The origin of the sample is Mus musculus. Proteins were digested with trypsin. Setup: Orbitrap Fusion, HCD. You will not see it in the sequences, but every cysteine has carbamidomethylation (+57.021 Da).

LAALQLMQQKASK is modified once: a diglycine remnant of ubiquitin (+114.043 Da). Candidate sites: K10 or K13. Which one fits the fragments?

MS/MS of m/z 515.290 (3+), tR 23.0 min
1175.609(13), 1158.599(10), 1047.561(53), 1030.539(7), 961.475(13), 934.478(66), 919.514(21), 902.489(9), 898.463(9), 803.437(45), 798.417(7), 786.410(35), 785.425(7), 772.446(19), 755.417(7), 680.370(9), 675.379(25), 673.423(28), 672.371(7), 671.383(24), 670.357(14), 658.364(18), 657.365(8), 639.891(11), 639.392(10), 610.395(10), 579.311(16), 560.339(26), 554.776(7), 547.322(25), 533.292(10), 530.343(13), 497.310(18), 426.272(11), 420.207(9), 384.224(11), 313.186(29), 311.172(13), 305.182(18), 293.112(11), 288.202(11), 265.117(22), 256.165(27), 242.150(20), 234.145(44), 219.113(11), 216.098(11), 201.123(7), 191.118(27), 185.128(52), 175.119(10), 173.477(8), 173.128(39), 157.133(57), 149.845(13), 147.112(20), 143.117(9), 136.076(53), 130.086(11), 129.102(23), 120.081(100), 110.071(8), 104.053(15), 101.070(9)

It sits on K10: LAALQLMQQK[GG]ASK. When tested against y1 at 147.112, y2 at 234.145 and y3 at 305.182, the placement at K10 holds and the placement at K13 does not.

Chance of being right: 0.99
Matched peaks:
* 934.478 = y7
* 157.133 = a2
* 1047.561 = y8
* 185.128 = b2
* 803.437 = y6
* 234.145 = y2
* 786.410 = y6-NH3
* 313.186 = int. ALQ
* 256.165 = b3
* 675.379 = y5
* 547.322 = y4
* 129.102 = y1-H2O
* 147.112 = y1
* 242.150 = int. LQ
* 497.310 = b5
* 305.182 = y3
* 579.311 = y9-H2O^2+
* 104.053 = imm. M
* 130.086 = y1-NH3
* 384.224 = int. AALQ
* 426.272 = int. ALQL
* 610.395 = b6
* 1158.599 = y9-NH3
* 101.070 = imm. Q
* 680.370 = y11^2+
* 657.365 = y5-H2O
* 785.425 = y6-H2O
* 1030.539 = y8-NH3